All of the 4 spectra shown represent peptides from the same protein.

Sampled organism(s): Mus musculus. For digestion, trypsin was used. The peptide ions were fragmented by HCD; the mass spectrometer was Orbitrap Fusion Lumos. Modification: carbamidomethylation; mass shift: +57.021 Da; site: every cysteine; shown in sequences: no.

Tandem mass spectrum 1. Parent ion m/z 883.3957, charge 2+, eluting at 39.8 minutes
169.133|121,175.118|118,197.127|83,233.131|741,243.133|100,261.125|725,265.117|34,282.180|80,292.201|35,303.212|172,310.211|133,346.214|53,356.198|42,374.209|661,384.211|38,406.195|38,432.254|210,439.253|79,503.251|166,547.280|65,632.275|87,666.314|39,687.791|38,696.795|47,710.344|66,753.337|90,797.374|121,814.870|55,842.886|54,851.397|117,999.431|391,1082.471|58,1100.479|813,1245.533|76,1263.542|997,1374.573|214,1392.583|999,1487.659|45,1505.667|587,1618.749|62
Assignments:
- 175.118: y(1)
- 303.212: y(2)
- 432.254: y(3)
- 547.280: y(4)
- 710.344: y(5)
- 797.374: y(6)
- 999.431: y(8)
- 1100.479: y(9)
- 1263.542: y(10)
- 632.275: y(10)^2
- 1392.583: y(11)
- 696.795: y(11)^2
- 1505.667: y(12)
- 753.337: y(12)^2
- 1618.749: y(13)
- 261.125: b(2)
- 374.209: b(3)
- 503.251: b(4)
- 666.314: b(5)
- 1082.471: y(9)-H2O
- 1245.533: y(10)-H2O
- 1374.573: y(11)-H2O
- 687.791: y(11)-H2O^2
- 1487.659: y(12)-H2O
- 197.127: b(2)-CH4SO
- 310.211: b(3)-CH4SO
- 356.198: b(3)-H2O
- 439.253: b(4)-CH4SO
- 233.131: a(2)
- 346.214: a(3)
- 851.397: precursor-CH4SO^2
- 243.133: int(LE)
- 265.117: int(YT)
- 406.195: int(LEY)
What it could be:
* M(ox)LLEYTDSSYDEKR	0.99

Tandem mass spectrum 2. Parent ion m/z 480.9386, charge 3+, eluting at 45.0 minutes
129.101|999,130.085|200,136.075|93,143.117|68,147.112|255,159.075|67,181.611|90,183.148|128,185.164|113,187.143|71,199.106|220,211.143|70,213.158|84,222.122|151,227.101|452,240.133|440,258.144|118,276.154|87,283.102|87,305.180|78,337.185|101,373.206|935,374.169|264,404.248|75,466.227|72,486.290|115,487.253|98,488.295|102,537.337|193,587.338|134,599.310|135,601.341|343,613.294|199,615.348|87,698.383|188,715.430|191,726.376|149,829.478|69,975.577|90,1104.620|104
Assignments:
- 147.112: y(1)
- 276.154: y(2)
- 373.206: y(3)
- 486.290: y(4)
- 587.338: y(5)
- 715.430: y(6)
- 975.577: y(8)
- 488.295: y(8)^2
- 1104.620: y(9)
- 601.341: y(10)^2
- 240.133: b(2)
- 337.185: b(3)
- 466.227: b(4)
- 613.294: b(5)
- 726.376: b(6)
- 129.101: y(1)-H2O
- 130.085: y(1)-NH3
- 258.144: y(2)-H2O
- 222.122: b(2)-H2O
- 698.383: a(6)
- 183.148: int(IP-CO)
- 199.106: int(PE-CO)
- 211.143: int(IP)
- 227.101: int(PE)
- 374.169: int(PEF)
- 487.253: int(PEFL)
- 615.348: int(PEFLK)
What it could be:
* (pyro)-QKPEFLKTIPEK	0.99

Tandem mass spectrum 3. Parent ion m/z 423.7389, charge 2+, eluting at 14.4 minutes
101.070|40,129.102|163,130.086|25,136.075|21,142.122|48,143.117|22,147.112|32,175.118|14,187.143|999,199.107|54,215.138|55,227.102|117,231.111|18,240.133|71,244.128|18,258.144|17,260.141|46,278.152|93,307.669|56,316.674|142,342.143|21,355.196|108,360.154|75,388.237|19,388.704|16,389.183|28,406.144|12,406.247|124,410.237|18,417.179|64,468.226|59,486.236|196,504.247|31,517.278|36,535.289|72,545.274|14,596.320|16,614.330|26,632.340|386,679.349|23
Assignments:
- 147.112: y(1)
- 278.152: y(2)
- 406.247: y(3)
- 535.289: y(4)
- 632.340: y(5)
- 316.674: y(5)^2
- 215.138: b(2)
- 129.102: y(1)-H2O
- 130.086: y(1)-NH3
- 260.141: y(2)-H2O
- 388.237: y(3)-H2O
- 517.278: y(4)-H2O
- 614.330: y(5)-H2O
- 307.669: y(5)-H2O^2
- 187.143: a(2)
- 199.107: int(PE-CO)
- 227.102: int(PE)
- 240.133: int(EK-H2O)
- 258.144: int(EK)
- 355.196: int(PEK)
- 389.183: int(EKM)
- 486.236: int(PEKM)
What it could be:
* TIPEKMK	0.98

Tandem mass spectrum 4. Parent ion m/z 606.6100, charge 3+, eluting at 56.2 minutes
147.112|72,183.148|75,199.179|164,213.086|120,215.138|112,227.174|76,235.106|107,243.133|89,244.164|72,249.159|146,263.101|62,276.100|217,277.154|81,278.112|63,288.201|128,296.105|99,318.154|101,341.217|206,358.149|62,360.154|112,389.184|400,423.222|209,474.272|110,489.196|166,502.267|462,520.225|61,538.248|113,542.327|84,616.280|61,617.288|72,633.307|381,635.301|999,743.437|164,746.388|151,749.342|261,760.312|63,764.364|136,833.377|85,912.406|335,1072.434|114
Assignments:
- 147.112: y(1)
- 423.222: y(3)
- 538.248: y(4)
- 635.301: y(5)
- 318.154: y(5)^2
- 749.342: y(6)
- 912.406: y(7)
- 1072.434: y(8)
- 276.100: b(2)
- 389.184: b(3)
- 502.267: b(4)
- 633.307: b(5)
- 746.388: b(6)
- 617.288: y(5)-H2O
- 616.280: b(5)-NH3
- 474.272: a(4)
- 199.179: int(LI-CO)
- 213.086: int(PD)
- 227.174: int(LI)
- 235.106: int(DF-CO)
- 263.101: int(DF)
- 278.112: int(YN)
- 360.154: int(PDF)
- 489.196: int(PDFE)
What it could be:
* M(ox)QLIMLCYNPDFEK	0.99

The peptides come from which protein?
Glutathione S-transferase Mu 1 (Gstm1, P10649).

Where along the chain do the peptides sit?
MLLEYTDSSYDEKR (19-32), MQLIMLCYNPDFEK (109-122), QKPEFLKTIPEK (123-134), TIPEKMK (130-136).

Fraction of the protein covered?
Out of 218 residues, 42; that is 19%.